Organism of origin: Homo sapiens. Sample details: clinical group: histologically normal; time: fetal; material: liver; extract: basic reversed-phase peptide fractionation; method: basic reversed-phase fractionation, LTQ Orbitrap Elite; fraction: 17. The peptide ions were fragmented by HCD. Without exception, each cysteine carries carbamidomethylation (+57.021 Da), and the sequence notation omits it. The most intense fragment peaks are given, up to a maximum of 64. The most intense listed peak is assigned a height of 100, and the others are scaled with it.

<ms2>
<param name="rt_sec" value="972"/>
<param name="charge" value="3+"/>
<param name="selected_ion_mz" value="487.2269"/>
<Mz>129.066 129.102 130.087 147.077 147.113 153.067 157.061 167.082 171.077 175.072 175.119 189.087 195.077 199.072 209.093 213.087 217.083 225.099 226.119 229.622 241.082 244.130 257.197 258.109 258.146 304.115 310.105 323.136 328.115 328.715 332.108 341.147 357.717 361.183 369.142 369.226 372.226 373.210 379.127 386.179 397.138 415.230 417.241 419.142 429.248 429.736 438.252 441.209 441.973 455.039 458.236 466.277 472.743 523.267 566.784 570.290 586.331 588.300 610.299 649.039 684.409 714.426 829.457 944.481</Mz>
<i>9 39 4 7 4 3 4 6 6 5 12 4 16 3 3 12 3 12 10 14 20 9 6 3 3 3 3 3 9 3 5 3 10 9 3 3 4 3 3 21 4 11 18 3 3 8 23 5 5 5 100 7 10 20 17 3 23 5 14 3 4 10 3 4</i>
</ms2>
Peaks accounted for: y(1) +R = 175.119 | y(3) +GE = 361.183 | y(4) +P = 458.236 | y(4)²⁺ = 229.622 | y(5) +K = 586.331 | y(6) +K = 714.426 | y(6)²⁺ = 357.717 | y(7) +D = 829.457 | y(7)²⁺ = 415.230 | y(8) +D = 944.481 | y(8)²⁺ = 472.743 | y(9)²⁺ +T = 523.267 | y(10)²⁺ +S = 566.784 | y(11)²⁺ +S = 610.299 | b(2) +[-17.0265]-QE = 241.082 | b(3) +S = 328.115 | y(4)-NH3 = 441.209 | b(3)-H2O = 310.105 | b(4)-H2O = 397.138 | a(2) = 213.087 | int(SS-CO) = 147.077 | int(SS-H2O) = 157.061 | int(ST-H2O) = 171.077 | int(SS) = 175.072 | int(ST) = 189.087 | int(ES-H2O) = 199.072 | int(ES) = 217.083 | int(DK) = 244.130 | int(KK) = 257.197 | int(ESS) = 304.115 | int(TDD) = 332.108 | int(DKK) = 372.226 | int(STDD) = 419.142
Peptide: [-17.0265]-QESSTDDKKPGER
How sure: 0.99
PTMs: cyclisation to pyroglutamate on the N-terminus
Molecular formula: C58H94N18O26
Source protein: Signal peptidase complex subunit 1 (SPCS1, Q9Y6A9)
Position in protein: 148-160
Precursor neutral mass: 1458.659 Da
Order taken from the database: Q1-E2, G11-E12